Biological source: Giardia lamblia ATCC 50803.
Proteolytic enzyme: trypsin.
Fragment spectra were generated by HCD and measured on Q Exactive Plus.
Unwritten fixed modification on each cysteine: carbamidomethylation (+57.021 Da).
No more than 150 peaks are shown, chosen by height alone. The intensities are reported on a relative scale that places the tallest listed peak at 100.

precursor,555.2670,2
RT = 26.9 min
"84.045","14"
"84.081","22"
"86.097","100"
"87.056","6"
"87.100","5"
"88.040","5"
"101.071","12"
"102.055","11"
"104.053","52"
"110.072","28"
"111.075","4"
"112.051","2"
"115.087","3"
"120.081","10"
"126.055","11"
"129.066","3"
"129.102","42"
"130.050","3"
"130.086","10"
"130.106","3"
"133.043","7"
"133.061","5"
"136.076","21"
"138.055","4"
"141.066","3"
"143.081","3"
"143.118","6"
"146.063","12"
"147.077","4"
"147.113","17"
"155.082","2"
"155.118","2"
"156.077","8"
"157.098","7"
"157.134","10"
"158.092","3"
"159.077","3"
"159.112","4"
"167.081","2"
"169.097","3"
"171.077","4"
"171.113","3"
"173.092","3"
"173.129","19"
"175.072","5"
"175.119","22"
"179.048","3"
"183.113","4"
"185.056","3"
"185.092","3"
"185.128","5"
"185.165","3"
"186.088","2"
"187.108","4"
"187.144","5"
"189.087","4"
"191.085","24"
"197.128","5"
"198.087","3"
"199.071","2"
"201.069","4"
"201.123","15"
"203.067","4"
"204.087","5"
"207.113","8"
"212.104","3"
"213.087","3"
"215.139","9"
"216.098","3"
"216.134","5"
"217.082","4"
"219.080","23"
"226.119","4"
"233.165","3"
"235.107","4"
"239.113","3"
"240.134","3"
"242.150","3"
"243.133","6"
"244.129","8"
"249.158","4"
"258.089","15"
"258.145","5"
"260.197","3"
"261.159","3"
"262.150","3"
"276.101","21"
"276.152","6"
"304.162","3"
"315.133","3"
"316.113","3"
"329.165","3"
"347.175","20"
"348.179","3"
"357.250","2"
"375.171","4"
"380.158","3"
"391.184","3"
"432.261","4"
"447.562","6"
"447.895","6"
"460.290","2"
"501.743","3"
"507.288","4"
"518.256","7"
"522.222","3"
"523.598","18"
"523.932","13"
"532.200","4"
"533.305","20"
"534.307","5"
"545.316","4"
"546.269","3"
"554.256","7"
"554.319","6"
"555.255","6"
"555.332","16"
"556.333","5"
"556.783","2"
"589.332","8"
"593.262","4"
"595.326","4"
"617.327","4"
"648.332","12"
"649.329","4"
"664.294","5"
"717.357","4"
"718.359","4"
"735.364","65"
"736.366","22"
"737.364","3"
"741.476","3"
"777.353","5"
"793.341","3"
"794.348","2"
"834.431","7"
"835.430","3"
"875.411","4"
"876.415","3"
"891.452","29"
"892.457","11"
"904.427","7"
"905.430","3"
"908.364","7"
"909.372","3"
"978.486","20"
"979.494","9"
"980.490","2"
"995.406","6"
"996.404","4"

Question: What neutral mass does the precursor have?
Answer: Evaluating 2 × (m/z − 1.00728) gives 1108.519 Da.

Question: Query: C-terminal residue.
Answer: It is arginine (R).

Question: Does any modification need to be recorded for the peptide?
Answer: No.

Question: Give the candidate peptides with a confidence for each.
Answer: MSGVSDTSAVR [99%]

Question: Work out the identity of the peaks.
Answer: imm D 88.040, imm M 104.053, y1-NH3 158.092, y1 175.119, a2 191.085, b2-H2O 201.069, b2 219.080, int(SGV-H2O) 226.119, int(SAV-H2O) 240.134, int(SGV) 244.129, b3-H2O 258.089, int(SAV) 258.145, b3 276.101, a4 347.175, a4+i 348.179, b4 375.171, y4 432.261, y5 533.305, y5+i 534.307, y6 648.332, y7-H2O 717.357, y7-H2O+i 718.359, y7 735.364, y7+i 736.366, y7+2i 737.364, y8 834.431, y8+i 835.430, y9 891.452, y9+i 892.457, y10 978.486, y10+i 979.494, y10+2i 980.490